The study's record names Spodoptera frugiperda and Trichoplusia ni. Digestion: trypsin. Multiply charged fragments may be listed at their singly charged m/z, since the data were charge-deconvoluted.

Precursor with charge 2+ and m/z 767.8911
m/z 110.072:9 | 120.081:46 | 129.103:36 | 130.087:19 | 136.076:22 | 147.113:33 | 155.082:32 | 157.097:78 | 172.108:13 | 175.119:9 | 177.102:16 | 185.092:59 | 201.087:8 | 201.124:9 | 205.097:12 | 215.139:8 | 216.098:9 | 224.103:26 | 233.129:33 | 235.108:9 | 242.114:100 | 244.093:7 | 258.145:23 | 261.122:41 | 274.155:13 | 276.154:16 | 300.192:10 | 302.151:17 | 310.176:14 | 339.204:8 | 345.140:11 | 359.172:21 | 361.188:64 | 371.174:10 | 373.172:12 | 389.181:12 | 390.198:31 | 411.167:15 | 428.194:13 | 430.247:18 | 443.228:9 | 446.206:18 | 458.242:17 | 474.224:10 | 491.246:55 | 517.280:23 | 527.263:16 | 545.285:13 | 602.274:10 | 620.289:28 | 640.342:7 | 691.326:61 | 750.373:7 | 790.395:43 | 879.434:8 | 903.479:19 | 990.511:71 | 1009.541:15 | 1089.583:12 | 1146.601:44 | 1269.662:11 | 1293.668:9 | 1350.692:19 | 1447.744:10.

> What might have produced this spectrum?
{"SPGFGVSLVAETNEK": "99%"}

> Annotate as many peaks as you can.
  242.114 b_3
  157.097 a_2
  990.511 y_9
  361.188 a_4
  691.326 y_6
  185.092 b_2
  491.246 y_4
  120.081 immonium F
  1146.601 y_11
  790.395 y_7
  129.103 y_1-H2O
  147.113 y_1
  155.082 internal PG
  390.198 y_3
  620.289 y_5
  224.103 b_3-H2O
  258.145 y_2-H2O
  359.172 internal PGFG
  1350.692 y_13
  903.479 y_8
  130.087 y_1-NH3
  446.206 b_5
  458.242 internal PGFGV
  302.151 internal PGF
  276.154 y_2
  527.263 b_6-H2O
  177.102 internal GF-CO
  428.194 b_5-H2O
  373.172 y_3-NH3
  1089.583 y_10
  205.097 internal GF
  389.181 b_4
  345.140 internal ETN
  602.274 y_5-H2O
  300.192 internal VSL
  1447.744 y_14
  474.224 y_4-NH3
  371.174 b_4-H2O
  1293.668 y_12
  201.124 internal SL
  216.098 internal TN
  201.087 internal AE
  244.093 internal NE

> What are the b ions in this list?
b2, b3, b4 and b5.

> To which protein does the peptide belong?
Probable RNA 3'-terminal phosphate cyclase-like protein (LOC126912491, A0A9R0F5C0, Spodoptera frugiperda), residues 240 to 254 (not unique: other genes encoding it, 1).